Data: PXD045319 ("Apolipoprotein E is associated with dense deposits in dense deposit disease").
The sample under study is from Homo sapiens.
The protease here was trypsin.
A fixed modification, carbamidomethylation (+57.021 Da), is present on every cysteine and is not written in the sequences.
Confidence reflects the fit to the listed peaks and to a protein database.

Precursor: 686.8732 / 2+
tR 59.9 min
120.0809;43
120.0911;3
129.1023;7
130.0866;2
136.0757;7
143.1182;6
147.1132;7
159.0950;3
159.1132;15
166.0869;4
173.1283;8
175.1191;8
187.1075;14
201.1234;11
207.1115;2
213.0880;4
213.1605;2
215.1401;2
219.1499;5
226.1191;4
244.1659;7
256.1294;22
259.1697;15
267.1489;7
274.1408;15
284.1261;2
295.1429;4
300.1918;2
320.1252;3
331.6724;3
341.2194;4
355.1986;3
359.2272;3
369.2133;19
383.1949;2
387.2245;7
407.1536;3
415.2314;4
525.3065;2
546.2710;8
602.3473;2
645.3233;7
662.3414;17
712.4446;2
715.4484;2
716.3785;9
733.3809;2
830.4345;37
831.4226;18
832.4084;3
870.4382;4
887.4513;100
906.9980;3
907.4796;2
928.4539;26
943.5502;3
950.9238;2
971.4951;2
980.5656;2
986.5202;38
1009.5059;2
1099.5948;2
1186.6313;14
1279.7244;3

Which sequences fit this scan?
1) SVSLVGPAPWGFR - 0.99

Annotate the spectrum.
- 175.1191: y1
- 662.3414: y5
- 733.3809: y6
- 830.4345: y7
- 887.4513: y8
- 986.5202: y9
- 1099.5948: y10
- 1186.6313: y11
- 187.1075: b2
- 274.1408: b3
- 387.2245: b4
- 645.3233: y5-NH3
- 256.1294: b3-H2O
- 369.2133: b4-H2O
- 525.3065: b6-H2O
- 159.1132: a2
- 359.2272: a4
- 173.1283: internal-SL-CO
- 201.1234: internal-SL
- 213.1605: internal-LV
- 226.1191: internal-GPA
- 300.1918: internal-VSL
- 120.0809: imm(F)

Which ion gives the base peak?
m/z 887.4513: y8, the last 8 residues (GPAPWGFR), charge 1+.